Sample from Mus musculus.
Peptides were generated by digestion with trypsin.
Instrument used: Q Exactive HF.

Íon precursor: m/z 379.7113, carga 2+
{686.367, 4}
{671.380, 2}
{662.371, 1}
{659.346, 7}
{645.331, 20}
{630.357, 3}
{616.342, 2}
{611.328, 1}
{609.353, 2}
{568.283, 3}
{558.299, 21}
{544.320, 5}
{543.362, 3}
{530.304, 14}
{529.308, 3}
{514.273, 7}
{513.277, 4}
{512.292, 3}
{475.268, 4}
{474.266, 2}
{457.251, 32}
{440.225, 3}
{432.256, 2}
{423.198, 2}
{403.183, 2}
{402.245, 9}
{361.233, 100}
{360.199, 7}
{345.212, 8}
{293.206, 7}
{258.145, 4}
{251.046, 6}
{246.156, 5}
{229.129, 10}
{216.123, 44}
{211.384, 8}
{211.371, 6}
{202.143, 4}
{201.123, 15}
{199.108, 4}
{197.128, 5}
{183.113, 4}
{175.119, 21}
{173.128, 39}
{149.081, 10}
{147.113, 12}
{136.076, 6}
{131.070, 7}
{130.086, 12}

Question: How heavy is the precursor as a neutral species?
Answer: The neutral mass is 757.408 Da, from (m/z − 1.00728) × 2.

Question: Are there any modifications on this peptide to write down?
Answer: No modifications to list.

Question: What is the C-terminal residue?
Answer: Arginine (R).

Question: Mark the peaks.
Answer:
175.119	y1 +R
246.156	y2 +A
360.199	y3 +N
457.251	y4 +P
229.129	y4²⁺
558.299	y5 +T
671.380	y6 +L
201.123	b2 +SL
440.225	y4-NH3
183.113	b2-H2O
173.128	a2

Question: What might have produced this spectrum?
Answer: SLTPNAR
Estimated probability: 99%

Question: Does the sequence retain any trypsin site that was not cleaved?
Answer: None present.